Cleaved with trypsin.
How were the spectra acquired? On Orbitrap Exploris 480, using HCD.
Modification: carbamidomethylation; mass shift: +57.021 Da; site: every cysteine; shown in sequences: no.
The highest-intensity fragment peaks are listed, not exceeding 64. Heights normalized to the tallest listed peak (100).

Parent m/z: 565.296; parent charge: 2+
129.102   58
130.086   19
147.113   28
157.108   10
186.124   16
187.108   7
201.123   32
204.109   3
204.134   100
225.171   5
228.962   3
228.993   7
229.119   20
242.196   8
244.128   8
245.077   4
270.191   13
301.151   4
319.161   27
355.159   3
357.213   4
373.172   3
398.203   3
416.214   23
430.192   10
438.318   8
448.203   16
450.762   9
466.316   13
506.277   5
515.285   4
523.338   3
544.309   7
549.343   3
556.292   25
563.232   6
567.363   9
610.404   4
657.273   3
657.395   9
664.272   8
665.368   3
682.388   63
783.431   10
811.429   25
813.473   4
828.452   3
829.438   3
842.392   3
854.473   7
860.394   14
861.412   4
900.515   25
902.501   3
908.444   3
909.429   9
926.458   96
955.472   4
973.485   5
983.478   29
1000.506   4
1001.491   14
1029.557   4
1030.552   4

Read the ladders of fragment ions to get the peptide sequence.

Charge 2+ and m/z 565.296 put the neutral mass of the precursor at 1128.577 Da.

Series: y; read from: C-terminus; start: water plus a proton (19.018):
y1 147.113: +128.095 = K
y2 204.134: +57.021 = G
y3 319.161: +115.027 = D
y4 448.203: +129.042 = E
y5 563.232: +115.029 = D
y6 664.272: +101.040 = T
y8 860.394: +196.122 = tentatively P + V, order unknown
y9 973.485: +113.091 = L/I
MH+ - last y ion: 156.10 = R

Reading from the N-terminal end, the b series starts at a proton (1.007):
b2 270.191: +269.184 = tentatively L/I + R, order unknown
b4 466.316: +196.125 = tentatively P + V, order unknown
b5 567.363: +101.047 = T
b6 682.388: +115.025 = D
b7 811.429: +129.041 = E
b8 926.458: +115.029 = D
b9 983.478: +57.020 = G
End of the b ladder to MH+ - H2O: 128.10 = K

That gives RL(196.125 Da)TDEDGK; these steps do not settle the rest. L is written for L/I.

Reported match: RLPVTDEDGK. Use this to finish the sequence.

PV accounts for the 196.125 gap (calc. 196.121).
Peptide mass: 1128.578 Da (calculated).

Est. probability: 99%
Assigned peaks:
129.10: y1-H2O
130.09: y1-NH3
147.11: y1
186.12: y2-H2O
187.11: y2-NH3
201.12: int(VT)
204.13: y2
242.20: a2
245.08: int(DE)
270.19: b2
301.15: y3-H2O
319.16: y3
373.17: y7-H2O++
430.19: y4-H2O
438.32: a4
448.20: y4
466.32: b4
556.29: parent-H2O++
563.23: y5
567.36: b5
657.27: int(PVTDED)
664.27: y6
665.37: b6-NH3
682.39: b6
783.43: a7
811.43: b7
842.39: y8-H2O
860.39: y8
908.44: b8-H2O
909.43: b8-NH3
926.46: b8
955.47: y9-H2O
973.49: y9
983.48: b9